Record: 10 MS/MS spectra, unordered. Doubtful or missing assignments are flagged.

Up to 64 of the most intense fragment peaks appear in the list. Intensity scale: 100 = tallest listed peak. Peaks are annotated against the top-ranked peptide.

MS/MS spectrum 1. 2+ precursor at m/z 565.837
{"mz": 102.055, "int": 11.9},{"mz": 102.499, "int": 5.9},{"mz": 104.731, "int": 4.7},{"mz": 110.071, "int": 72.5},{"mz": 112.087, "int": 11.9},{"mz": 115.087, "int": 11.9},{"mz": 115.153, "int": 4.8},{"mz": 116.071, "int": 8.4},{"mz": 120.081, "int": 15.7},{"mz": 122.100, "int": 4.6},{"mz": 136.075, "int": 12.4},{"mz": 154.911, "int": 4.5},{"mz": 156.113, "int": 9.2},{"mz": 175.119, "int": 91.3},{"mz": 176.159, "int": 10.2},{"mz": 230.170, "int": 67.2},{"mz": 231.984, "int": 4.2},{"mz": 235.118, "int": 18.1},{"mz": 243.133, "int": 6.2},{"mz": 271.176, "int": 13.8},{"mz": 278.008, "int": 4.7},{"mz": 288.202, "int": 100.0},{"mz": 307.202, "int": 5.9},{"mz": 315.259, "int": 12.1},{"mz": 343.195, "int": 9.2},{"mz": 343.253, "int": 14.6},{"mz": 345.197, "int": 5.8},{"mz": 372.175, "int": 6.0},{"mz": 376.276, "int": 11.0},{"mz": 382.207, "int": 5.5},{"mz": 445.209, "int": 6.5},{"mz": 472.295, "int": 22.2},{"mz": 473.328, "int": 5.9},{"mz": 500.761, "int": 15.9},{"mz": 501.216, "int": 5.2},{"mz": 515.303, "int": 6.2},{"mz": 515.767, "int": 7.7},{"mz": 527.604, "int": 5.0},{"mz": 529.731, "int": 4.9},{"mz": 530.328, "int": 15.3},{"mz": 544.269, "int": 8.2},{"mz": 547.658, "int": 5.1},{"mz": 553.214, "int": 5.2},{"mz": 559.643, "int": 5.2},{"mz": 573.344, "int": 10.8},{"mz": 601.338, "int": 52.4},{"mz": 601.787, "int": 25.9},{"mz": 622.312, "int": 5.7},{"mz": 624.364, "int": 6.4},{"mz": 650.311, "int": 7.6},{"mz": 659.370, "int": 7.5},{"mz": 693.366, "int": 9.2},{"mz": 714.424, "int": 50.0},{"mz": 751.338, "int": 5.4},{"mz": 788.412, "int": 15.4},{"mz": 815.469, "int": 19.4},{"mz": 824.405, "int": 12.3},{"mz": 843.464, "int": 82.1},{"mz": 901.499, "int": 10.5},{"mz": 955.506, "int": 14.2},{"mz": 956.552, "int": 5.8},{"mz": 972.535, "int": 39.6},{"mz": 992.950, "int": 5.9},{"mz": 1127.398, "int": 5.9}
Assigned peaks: {"y1": 175.119, "y2": 288.202, "y4": 530.328, "y5": 659.370, "y6": 788.412, "b1": 343.253, "b2": 472.295, "b3": 601.338, "b4": 714.424, "b5": 843.464, "b6": 956.552, "y2-NH3": 271.176, "a1": 315.259, "a3": 573.344, "a5": 815.469, "internal EL": 243.133, "internal EEL": 372.175, "internal EELE": 501.216, "immonium E": 102.055, "immonium R-NH3": 112.087, "whole tag": 230.170}
Proposed sequence: [+229.1629]-IEELELR (leaning); or [+229.1629]-LEEIELR (doubtful)
The sequence fits with Ile and with Leu.

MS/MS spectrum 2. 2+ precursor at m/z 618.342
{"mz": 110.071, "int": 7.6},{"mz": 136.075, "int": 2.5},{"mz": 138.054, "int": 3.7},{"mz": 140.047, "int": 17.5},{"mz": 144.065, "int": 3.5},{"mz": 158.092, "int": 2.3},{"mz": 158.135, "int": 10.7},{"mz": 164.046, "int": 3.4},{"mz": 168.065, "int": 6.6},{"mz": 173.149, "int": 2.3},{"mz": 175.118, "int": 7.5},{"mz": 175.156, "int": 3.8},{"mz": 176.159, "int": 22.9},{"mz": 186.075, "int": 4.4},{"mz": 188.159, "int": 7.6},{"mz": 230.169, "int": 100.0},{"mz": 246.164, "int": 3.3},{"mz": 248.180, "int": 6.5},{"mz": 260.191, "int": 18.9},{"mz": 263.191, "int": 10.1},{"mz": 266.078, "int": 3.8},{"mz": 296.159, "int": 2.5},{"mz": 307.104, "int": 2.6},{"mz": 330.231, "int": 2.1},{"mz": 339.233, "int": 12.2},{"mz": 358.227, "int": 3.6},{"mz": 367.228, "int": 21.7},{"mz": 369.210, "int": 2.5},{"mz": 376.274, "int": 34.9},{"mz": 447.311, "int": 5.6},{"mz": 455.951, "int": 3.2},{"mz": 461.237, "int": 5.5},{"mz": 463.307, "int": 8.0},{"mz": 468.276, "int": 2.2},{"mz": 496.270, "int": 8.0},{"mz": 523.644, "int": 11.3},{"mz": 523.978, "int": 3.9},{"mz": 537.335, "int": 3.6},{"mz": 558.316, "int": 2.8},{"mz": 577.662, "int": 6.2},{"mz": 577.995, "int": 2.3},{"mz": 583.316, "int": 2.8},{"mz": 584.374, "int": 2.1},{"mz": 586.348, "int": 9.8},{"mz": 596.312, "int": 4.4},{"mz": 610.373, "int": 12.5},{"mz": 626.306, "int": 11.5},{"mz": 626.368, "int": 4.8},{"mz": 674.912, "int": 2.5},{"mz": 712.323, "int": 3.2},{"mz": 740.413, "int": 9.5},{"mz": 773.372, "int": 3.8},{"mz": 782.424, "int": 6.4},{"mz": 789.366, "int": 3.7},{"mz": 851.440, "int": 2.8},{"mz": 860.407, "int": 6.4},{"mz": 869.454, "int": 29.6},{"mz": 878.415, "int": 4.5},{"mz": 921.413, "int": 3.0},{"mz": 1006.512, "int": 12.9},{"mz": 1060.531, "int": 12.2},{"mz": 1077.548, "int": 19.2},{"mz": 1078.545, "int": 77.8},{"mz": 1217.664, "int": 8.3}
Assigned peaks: -
Proposed sequence: not identified

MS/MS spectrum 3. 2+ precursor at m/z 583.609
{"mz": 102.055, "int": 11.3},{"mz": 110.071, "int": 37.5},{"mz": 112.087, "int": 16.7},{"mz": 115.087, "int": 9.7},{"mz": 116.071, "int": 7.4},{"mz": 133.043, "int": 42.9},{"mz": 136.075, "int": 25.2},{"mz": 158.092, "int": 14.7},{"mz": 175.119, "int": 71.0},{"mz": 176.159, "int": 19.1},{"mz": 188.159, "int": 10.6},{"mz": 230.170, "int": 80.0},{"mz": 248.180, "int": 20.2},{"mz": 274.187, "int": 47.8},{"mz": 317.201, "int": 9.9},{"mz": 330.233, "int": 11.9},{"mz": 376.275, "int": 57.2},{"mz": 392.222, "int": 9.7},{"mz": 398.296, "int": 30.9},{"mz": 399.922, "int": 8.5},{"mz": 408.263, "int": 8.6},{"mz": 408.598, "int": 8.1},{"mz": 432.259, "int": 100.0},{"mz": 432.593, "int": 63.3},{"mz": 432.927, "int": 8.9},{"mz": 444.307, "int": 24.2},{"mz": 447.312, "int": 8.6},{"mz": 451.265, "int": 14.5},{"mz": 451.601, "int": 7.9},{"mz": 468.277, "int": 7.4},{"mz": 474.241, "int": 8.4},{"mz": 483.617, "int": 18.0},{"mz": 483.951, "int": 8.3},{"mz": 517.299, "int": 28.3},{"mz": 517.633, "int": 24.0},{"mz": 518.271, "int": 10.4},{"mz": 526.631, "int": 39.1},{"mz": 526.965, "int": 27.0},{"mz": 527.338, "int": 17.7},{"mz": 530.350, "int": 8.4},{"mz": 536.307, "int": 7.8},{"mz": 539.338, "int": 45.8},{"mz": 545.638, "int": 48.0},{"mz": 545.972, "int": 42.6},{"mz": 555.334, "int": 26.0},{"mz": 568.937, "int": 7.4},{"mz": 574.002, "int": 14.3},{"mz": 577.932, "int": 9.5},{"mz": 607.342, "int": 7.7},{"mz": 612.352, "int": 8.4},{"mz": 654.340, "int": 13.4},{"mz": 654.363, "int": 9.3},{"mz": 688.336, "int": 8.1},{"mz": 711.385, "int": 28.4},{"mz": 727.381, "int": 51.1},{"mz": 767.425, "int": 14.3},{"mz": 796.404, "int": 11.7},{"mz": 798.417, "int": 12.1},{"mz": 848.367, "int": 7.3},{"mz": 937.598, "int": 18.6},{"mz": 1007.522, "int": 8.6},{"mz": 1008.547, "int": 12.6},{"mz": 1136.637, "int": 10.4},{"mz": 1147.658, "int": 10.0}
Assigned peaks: -
Proposed sequence: unknown

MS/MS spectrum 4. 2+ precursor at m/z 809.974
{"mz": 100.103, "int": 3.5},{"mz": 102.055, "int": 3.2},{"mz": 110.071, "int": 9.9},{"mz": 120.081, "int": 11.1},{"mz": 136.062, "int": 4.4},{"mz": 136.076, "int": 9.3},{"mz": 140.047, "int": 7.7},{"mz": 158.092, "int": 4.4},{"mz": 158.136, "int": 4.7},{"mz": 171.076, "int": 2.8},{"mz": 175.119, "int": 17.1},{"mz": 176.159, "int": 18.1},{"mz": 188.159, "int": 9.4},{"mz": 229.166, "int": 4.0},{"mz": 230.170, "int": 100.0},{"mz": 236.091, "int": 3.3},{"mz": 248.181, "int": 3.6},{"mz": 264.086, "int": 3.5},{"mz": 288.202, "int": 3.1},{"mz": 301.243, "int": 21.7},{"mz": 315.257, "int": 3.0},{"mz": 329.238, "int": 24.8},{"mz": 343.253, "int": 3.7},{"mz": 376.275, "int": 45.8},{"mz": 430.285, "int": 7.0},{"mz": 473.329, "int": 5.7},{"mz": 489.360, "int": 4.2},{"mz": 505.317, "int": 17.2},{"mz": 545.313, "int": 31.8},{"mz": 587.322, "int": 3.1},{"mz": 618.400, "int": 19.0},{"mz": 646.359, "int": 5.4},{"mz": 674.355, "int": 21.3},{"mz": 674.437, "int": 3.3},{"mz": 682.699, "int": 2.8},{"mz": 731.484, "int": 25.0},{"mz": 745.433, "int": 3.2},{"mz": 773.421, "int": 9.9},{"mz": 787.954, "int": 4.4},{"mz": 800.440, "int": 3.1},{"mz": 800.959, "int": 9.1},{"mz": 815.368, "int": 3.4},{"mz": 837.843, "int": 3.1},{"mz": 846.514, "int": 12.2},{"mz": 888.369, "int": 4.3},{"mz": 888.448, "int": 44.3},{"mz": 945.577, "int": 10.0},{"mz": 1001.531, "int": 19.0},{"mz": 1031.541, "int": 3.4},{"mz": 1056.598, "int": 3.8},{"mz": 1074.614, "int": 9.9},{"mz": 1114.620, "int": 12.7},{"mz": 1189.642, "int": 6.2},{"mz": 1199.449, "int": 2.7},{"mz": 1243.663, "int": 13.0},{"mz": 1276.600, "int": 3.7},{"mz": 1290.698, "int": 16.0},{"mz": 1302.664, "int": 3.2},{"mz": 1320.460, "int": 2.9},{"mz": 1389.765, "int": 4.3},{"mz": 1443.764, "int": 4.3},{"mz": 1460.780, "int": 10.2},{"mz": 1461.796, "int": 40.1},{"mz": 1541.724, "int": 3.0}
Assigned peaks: -
Proposed sequence: not identified

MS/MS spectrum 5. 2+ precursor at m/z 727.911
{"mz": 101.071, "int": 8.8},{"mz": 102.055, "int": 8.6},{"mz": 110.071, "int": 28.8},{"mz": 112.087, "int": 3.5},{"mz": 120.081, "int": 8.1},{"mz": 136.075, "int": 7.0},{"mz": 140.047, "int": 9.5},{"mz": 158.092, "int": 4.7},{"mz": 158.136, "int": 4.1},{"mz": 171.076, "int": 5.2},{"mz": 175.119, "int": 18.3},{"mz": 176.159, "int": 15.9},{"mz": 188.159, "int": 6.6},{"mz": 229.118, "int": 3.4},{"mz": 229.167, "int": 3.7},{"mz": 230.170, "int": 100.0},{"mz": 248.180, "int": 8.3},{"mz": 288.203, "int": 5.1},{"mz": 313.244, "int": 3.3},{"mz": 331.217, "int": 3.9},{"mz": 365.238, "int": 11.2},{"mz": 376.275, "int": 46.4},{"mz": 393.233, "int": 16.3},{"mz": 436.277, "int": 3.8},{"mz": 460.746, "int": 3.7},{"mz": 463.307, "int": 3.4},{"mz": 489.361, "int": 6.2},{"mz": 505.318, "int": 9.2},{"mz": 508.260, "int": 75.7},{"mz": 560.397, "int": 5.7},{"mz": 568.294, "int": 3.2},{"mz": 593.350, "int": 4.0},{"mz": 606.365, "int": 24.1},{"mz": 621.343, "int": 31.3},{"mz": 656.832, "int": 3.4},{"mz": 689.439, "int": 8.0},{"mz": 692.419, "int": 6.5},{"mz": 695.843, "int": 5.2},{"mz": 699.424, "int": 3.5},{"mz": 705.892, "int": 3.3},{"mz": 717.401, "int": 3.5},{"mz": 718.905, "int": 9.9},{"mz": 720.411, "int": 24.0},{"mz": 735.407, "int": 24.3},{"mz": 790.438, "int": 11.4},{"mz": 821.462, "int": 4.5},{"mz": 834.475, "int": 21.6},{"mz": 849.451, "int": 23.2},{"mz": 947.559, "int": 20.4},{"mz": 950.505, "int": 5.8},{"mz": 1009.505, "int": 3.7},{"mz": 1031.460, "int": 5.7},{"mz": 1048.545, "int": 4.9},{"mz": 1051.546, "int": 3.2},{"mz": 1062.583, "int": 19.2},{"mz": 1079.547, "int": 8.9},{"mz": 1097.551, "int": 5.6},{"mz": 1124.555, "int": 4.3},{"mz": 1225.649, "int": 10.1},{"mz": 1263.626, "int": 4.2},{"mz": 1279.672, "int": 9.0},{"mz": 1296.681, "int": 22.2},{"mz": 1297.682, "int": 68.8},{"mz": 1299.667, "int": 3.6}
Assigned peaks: -
Proposed sequence: no peptide assigned

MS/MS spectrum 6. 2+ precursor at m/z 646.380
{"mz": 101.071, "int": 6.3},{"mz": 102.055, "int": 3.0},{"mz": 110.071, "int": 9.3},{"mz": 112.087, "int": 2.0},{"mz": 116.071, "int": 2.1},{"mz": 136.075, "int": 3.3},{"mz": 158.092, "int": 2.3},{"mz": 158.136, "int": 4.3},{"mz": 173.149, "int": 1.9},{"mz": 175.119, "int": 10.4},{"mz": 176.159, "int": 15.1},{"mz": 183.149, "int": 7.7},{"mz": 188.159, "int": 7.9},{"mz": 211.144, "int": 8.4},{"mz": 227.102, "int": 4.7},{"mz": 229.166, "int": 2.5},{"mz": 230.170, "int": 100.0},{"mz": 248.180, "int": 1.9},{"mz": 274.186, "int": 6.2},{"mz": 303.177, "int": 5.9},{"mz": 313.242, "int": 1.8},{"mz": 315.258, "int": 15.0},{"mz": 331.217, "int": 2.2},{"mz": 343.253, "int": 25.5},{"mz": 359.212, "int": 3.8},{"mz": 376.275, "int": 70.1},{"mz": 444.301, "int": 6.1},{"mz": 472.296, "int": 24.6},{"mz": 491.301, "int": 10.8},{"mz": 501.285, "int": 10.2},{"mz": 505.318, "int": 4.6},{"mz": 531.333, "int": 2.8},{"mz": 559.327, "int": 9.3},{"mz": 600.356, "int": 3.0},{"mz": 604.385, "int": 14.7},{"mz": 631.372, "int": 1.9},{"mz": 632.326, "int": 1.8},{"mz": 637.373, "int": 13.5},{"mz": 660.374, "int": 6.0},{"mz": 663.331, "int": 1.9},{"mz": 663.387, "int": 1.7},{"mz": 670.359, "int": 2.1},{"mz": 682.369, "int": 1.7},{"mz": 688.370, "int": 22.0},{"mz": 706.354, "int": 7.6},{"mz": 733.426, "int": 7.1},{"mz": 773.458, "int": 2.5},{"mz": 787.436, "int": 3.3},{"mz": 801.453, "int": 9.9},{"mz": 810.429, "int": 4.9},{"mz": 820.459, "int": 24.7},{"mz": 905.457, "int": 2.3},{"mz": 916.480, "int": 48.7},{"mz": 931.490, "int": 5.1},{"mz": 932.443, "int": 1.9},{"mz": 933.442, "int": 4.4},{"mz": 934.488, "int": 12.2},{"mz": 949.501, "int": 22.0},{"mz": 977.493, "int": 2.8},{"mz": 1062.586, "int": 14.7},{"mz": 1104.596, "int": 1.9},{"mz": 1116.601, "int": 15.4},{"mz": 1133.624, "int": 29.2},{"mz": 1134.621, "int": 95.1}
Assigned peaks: {"y1": 376.275, "y2": 491.301, "y3": 604.385, "y4": 733.426, "y5": 820.459, "y6": 949.501, "b1": 343.253, "b2": 472.296, "b3": 559.327, "b4": 688.370, "b5": 801.453, "b6": 916.480, "y6-H2O": 931.490, "b4-H2O": 670.359, "a1": 315.258, "a2": 444.301, "a3": 531.333, "a4": 660.374, "a5": 773.458, "parent-H2O++": 637.373, "immonium E": 102.055, "whole tag": 230.170}
Proposed sequence: [+229.1629]-LESELDK[+229.1629] (leaning); or [+229.1629]-IESELDK[+229.1629] (doubtful)
The sequence fits with Ile and with Leu.

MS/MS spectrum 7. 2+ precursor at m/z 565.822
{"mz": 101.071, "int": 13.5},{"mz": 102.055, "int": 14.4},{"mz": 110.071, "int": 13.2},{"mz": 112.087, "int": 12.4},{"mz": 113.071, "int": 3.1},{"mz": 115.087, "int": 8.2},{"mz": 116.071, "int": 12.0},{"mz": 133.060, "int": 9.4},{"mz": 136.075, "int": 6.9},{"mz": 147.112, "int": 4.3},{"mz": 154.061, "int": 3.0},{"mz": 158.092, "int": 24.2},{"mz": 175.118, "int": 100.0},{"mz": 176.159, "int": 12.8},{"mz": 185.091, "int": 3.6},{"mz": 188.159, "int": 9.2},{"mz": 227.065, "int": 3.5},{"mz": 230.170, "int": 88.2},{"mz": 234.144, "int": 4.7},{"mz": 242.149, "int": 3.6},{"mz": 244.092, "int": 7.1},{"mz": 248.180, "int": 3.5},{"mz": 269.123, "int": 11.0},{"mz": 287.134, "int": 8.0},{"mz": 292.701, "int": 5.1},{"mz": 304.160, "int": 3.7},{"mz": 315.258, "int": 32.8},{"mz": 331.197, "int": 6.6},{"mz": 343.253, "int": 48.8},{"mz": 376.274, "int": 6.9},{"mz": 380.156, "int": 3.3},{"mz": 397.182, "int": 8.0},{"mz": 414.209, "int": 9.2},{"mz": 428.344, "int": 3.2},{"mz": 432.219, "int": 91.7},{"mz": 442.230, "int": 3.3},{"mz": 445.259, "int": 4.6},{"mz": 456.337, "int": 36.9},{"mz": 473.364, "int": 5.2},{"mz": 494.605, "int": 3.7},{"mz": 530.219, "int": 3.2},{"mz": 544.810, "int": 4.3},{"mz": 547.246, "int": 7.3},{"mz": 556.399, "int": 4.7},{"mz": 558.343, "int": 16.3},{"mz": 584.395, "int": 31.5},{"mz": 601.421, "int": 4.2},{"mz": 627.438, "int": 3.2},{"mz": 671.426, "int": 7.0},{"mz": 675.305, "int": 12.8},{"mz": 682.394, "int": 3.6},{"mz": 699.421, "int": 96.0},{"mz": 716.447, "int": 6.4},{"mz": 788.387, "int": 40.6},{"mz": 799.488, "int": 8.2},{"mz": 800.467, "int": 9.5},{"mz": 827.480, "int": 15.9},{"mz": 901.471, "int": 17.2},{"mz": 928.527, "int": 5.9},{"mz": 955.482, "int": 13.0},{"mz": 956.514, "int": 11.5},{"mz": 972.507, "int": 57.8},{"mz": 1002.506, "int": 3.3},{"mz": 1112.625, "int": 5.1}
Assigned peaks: {"y1": 175.118, "y2": 304.160, "y3": 432.219, "y4": 547.246, "y5": 675.305, "y6": 788.387, "b1": 343.253, "b2": 456.337, "b3": 584.395, "b4": 699.421, "b5": 827.480, "b6": 956.514, "y1-NH3": 158.092, "y2-NH3": 287.134, "y3-H2O": 414.209, "y4-NH3": 530.219, "b4-NH3": 682.394, "a1": 315.258, "a2": 428.344, "a3": 556.399, "a4": 671.426, "a5": 799.488, "a6": 928.527, "internal LQ": 242.149, "internal QD": 244.092, "immonium Q": 101.071, "immonium E": 102.055, "immonium R-NH3": 112.087, "whole tag": 230.170}
Proposed sequence: [+229.1629]-ILQDQER (fairly confident)

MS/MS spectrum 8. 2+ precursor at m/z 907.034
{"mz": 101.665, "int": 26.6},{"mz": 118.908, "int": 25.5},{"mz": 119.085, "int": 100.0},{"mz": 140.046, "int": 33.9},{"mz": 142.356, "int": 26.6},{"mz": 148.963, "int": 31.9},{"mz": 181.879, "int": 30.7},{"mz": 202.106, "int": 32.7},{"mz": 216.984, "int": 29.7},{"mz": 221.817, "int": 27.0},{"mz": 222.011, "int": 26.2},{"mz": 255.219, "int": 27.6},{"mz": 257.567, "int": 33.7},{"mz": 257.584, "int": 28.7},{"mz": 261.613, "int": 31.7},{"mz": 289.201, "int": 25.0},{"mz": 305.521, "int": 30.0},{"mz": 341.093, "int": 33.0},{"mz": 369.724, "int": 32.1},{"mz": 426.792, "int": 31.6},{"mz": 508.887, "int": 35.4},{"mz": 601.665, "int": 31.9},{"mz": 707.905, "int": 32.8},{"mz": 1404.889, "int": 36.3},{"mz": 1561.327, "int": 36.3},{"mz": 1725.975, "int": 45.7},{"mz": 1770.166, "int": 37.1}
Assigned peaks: -
Proposed sequence: unknown

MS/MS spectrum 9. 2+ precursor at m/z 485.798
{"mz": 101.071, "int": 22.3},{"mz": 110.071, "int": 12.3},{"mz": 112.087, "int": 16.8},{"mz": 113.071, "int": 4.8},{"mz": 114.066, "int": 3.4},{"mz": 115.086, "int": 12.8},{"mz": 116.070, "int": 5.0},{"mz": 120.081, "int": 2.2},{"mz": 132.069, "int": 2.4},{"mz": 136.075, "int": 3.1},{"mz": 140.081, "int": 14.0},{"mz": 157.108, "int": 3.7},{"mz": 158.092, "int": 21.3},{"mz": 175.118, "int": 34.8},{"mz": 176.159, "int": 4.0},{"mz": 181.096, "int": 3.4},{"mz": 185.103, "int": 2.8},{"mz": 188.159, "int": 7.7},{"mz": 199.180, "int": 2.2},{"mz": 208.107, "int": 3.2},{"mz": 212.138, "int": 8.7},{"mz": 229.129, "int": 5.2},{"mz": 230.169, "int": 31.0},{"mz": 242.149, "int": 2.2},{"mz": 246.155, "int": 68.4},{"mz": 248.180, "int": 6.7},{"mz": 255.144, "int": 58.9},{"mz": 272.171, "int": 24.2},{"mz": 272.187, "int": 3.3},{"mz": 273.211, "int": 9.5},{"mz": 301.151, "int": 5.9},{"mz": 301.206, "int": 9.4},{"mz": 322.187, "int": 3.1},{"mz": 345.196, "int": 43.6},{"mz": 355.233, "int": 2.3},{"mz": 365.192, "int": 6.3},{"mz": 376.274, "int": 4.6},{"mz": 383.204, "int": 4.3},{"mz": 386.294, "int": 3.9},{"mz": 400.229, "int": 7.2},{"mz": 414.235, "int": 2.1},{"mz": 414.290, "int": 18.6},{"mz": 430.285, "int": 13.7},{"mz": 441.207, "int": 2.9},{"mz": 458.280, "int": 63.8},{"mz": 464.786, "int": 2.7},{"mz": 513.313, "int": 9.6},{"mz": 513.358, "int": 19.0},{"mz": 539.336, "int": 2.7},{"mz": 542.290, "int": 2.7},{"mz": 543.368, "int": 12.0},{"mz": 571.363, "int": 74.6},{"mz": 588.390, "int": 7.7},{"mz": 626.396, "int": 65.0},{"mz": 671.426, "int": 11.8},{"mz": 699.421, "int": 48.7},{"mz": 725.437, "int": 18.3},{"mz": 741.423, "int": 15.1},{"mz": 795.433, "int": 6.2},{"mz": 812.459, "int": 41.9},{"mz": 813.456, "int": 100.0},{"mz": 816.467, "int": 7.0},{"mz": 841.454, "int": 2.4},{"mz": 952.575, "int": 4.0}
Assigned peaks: -
Proposed sequence: unknown

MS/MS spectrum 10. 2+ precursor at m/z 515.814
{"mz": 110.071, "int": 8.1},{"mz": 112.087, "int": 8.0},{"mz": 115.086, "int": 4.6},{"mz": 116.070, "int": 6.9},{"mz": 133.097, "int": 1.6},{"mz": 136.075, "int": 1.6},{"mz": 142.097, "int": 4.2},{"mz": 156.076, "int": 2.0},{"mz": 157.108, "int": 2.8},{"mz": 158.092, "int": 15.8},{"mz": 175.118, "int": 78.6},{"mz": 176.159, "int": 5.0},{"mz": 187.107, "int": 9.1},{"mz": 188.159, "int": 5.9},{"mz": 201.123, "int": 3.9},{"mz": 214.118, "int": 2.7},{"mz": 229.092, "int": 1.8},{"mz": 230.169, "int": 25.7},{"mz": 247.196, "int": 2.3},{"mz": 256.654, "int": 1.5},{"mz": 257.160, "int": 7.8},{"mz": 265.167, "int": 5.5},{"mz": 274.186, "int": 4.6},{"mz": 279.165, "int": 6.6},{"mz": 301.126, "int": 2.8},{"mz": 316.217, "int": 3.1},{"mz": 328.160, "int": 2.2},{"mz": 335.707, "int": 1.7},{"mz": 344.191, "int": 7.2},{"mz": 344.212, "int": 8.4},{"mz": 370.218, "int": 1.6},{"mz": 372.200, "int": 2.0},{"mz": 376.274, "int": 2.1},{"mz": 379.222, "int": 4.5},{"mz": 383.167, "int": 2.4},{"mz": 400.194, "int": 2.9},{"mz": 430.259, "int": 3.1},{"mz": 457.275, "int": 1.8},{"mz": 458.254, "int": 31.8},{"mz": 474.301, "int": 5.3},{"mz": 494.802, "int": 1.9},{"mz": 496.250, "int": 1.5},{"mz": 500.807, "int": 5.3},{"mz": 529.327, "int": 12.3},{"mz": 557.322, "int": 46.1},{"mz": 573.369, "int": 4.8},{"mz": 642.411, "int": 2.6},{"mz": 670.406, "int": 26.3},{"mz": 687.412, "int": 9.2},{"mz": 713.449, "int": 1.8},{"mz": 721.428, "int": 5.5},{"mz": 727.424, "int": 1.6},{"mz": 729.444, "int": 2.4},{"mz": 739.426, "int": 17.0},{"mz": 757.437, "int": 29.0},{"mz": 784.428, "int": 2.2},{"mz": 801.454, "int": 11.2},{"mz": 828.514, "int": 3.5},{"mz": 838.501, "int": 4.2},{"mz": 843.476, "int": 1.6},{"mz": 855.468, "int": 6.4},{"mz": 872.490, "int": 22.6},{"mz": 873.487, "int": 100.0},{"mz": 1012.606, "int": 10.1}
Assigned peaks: {"y1": 175.118, "y2": 274.186, "y4": 474.301, "y5": 573.369, "y6": 687.412, "b1": 344.212, "b2": 458.254, "b3": 557.322, "b4": 670.406, "b5": 757.437, "y1-H2O": 157.108, "y1-NH3": 158.092, "y2-NH3": 257.160, "y3-NH3": 344.191, "y4-NH3": 457.275, "b5-H2O": 739.426, "b6-H2O": 838.501, "a1": 316.217, "a2": 430.259, "a3": 529.327, "a4": 642.411, "a5": 729.444, "internal SV": 187.107, "internal IS": 201.123, "internal NV": 214.118, "immonium R-NH3": 112.087, "whole tag": 230.169}
Proposed sequence: [+229.1629]-NNVISVR (fairly confident)

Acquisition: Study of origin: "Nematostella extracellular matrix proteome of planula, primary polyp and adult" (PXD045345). The sample is from Nematostella vectensis. Digestion protease: trypsin. The instrument used was Q Exactive.